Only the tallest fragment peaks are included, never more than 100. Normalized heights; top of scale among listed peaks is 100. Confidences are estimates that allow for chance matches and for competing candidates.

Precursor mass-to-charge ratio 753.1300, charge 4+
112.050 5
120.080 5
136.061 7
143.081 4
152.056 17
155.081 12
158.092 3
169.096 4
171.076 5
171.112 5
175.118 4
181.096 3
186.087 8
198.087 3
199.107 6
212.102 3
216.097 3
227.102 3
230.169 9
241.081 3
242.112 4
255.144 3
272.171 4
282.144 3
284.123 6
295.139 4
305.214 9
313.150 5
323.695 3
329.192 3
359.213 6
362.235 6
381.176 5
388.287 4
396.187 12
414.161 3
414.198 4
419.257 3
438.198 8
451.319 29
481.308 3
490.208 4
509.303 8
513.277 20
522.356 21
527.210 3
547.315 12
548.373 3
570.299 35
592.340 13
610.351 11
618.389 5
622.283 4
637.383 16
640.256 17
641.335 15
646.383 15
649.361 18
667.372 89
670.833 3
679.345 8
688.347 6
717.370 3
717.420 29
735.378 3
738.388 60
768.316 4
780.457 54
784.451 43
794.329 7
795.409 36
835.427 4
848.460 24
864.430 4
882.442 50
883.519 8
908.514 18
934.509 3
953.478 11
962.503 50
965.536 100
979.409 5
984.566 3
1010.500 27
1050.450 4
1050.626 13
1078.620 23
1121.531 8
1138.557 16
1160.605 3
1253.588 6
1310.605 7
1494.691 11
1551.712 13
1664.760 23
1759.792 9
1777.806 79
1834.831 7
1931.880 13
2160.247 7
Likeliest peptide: (+304.21)-GFTGLQGLP(+15.99)GPP(+15.99)GPSGDQGASGPAGPSGPR
Chance of being right: 70%
Other candidates: (+304.21)-GFTGLQGLPGP(+15.99)P(+15.99)GPSGDQGASGPAGPSGPR (confidence 15%)
Source protein: Collagen alpha-1(II) chain (Col2a1, P28481)
Location: 1134-1163
Measured neutral mass: 3008.491 Da
Matched peaks for the leading candidate:
* 120.080 = Imm-F
* 143.081 = int. P(+15.99)G-CO
* 155.081 = int. GP
* 158.092 = y1-NH3
* 169.096 = int. PA
* 171.076 = int. P(+15.99)G
* 171.112 = int. GL
* 175.118 = y1
* 186.087 = int. QG
* 198.087 = int. GAS-H2O
* 216.097 = int. GAS
* 242.112 = int. GPS
* 255.144 = y2-NH3
* 272.171 = y2
* 305.214 = cleaved tag
* 313.150 = int. ASGP
* 329.192 = y3
* 362.235 = b1
* 381.176 = int. P(+15.99)GPP(+15.99)
* 438.198 = int. P(+15.99)GPP(+15.99)G
* 481.308 = a2
* 509.303 = b2
* 513.277 = y5
* 527.210 = int. P(+15.99)GPSGD
* 570.299 = y6
* 592.340 = b3-H2O
* 610.351 = b3
* 641.335 = y7
* 649.361 = b4-H2O
* 667.372 = b4
* 738.388 = y8
* 780.457 = b5
* 795.409 = y9
* 864.430 = y10-H2O
* 882.442 = y10
* 908.514 = b6
* 953.478 = y11
* 965.536 = b7
* 1010.500 = y12
* 1050.626 = a8
* 1078.620 = b8
* 1121.531 = y13-NH3
* 1138.557 = y13
* 1253.588 = y14
* 1310.605 = y15
* 1494.691 = y17
* 1551.712 = y18
* 1664.760 = y19
* 1931.880 = y22

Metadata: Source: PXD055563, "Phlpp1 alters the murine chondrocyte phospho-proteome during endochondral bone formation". Sample origin: Mus musculus. Experimental condition: material: chondrocytes; extract: phosphopeptide enriched (Fe-NTA); fraction: 07. Digested with trypsin. Note that the instrument was Orbitrap Fusion Lumos.